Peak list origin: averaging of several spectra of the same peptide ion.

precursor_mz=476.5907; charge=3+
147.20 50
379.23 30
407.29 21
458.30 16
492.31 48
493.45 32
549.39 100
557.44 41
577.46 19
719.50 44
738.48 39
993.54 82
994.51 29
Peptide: IIAHGINC(cam)FINR
Certainty: strong
Molecular formula: C63H102N20O16S
Intensity explained: 62%
Stretches of unproven order: I1-H4, I6-N7, F9-R12
Fragment assignments:
* 407.29 = a4
* 492.31 = b5
* 549.39 = y4
* 577.46 = a6
* 719.50 = b7
* 993.54 = y8
* 994.51 = y8 iso1

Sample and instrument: The biological material was derived from Zea mays. Ions fragmented via HCD. Expect fragment mass errors of up to 0.5 m/z.